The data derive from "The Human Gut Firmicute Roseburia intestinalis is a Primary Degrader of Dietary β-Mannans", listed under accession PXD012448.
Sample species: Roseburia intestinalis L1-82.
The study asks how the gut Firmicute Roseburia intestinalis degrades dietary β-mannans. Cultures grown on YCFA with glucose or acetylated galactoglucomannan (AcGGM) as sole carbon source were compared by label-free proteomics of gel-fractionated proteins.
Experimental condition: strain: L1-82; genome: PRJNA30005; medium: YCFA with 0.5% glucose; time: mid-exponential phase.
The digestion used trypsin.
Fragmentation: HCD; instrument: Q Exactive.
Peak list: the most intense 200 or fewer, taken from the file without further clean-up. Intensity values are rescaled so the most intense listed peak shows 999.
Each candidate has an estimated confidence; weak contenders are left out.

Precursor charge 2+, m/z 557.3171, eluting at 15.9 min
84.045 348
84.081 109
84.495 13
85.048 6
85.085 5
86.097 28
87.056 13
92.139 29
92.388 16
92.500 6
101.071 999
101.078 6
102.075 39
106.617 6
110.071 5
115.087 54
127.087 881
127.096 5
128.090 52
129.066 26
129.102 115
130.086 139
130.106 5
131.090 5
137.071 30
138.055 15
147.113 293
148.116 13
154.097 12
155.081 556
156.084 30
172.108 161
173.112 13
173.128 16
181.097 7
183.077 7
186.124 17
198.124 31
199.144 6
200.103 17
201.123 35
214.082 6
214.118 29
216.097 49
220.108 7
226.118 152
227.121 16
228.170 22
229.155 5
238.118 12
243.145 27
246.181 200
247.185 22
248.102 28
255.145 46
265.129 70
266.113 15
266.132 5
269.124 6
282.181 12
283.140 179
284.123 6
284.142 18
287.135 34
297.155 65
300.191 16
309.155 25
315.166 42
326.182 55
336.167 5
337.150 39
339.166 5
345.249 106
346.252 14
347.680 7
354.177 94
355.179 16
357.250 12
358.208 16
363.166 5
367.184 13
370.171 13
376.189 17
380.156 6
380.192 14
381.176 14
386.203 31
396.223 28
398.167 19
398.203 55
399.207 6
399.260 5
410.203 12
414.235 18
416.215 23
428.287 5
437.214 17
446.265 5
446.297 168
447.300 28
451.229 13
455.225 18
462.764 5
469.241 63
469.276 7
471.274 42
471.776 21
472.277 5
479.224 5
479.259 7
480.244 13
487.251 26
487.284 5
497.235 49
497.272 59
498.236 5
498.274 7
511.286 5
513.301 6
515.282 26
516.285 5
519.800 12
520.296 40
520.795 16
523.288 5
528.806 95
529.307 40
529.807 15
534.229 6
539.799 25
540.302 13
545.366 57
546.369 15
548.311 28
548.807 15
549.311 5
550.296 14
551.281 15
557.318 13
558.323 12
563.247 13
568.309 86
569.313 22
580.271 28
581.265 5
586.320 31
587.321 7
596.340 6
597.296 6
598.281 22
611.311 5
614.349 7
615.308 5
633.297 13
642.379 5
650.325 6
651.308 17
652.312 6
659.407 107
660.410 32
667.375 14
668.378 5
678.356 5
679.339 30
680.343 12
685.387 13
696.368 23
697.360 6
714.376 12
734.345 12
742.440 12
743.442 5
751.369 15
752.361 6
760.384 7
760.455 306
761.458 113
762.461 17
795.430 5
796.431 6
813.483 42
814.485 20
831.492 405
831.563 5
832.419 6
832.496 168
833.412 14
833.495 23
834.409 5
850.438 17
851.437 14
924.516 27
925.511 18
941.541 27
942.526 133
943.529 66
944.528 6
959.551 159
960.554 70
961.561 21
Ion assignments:
m/z 84.05: immonium Q-NH3
m/z 84.08: immonium K-NH3
m/z 85.05: immonium Q-NH3+i
m/z 85.09: immonium K-NH3+i
m/z 87.06: immonium N
m/z 101.07: immonium Q
m/z 102.08: immonium Q+i
m/z 127.09: a2
m/z 128.09: a2+i
m/z 129.10: y1-H2O
m/z 130.09: y1-NH3
m/z 130.11: y1-H2O+i
m/z 131.09: y1-NH3+i
m/z 137.07: b2-H2O
m/z 147.11: y1
m/z 148.12: y1+i
m/z 155.08: b2
m/z 156.08: b2+i
m/z 172.11: int. QA-CO
m/z 173.11: int. QA-CO+i
m/z 173.13: int. VT-CO
m/z 186.12: int. NV-CO
m/z 198.12: int. PQ-CO
m/z 199.14: int. VV
m/z 200.10: int. QA
m/z 201.12: int. VT
m/z 214.12: int. NV
m/z 216.10: int. TN
m/z 226.12: int. PQ
m/z 227.12: int. PQ+i
m/z 228.17: y2-H2O
m/z 229.16: y2-NH3
m/z 246.18: y2
m/z 247.19: y2+i
m/z 255.15: a3
m/z 265.13: b3-H2O
m/z 266.11: b3-NH3
m/z 266.13: b3-H2O+i
m/z 269.12: int. ATN-H2O
m/z 282.18: int. VTV-H2O
m/z 283.14: b3
m/z 284.14: b3+i
m/z 287.14: int. ATN
m/z 297.16: int. PQA
m/z 300.19: int. VTV
m/z 315.17: int. TNV
m/z 326.18: a4
m/z 336.17: b4-H2O
m/z 337.15: b4-NH3
m/z 345.25: y3
m/z 346.25: y3+i
m/z 354.18: b4
m/z 355.18: b4+i
m/z 386.20: int. ATNV
m/z 398.20: int. PQAT
m/z 399.21: int. PQAT+i
m/z 399.26: int. VTVV
m/z 414.24: int. NVTV
m/z 416.22: int. TNVT
m/z 428.29: y4-H2O
m/z 437.21: b5-H2O
m/z 446.30: y4
m/z 447.30: y4+i
m/z 455.23: b5
m/z 471.27: y9-H2O^2
m/z 471.78: y9-H2O^2+i
m/z 472.28: y9-H2O^2+2i
m/z 519.80: y10-H2O^2
m/z 520.30: y10-NH3^2
m/z 520.80: y10-NH3^2+i
m/z 528.81: y10^2
m/z 529.31: y10^2+i
m/z 529.81: y10^2+2i
m/z 545.37: y5
m/z 546.37: y5+i
m/z 548.31: precursor-H2O^2
m/z 557.32: precursor^2
m/z 611.31: int. PQATNV
m/z 642.38: y6-NH3
m/z 650.33: b7-H2O
m/z 651.31: b7-NH3
m/z 652.31: b7-NH3+i
m/z 659.41: y6
m/z 660.41: y6+i
m/z 742.44: y7-H2O
m/z 743.44: y7-H2O+i
m/z 751.37: b8-H2O
m/z 752.36: b8-NH3
m/z 760.46: y7
m/z 761.46: y7+i
m/z 762.46: y7+2i
m/z 813.48: y8-H2O
m/z 814.49: y8-H2O+i
m/z 831.49: y8
m/z 832.50: y8+i
m/z 833.50: y8+2i
m/z 850.44: b9-H2O
m/z 851.44: b9-H2O+i
m/z 941.54: y9-H2O
m/z 942.53: y9-NH3
m/z 943.53: y9-NH3+i
m/z 944.53: y9-NH3+2i
m/z 959.55: y9
m/z 960.55: y9+i
m/z 961.56: y9+2i
Best match: GPQATNVTVVK, very strong
Explained intensity: 85%
Backbone bonds with an ion: 10 of 10
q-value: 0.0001
Measured neutral mass: 1112.620 Da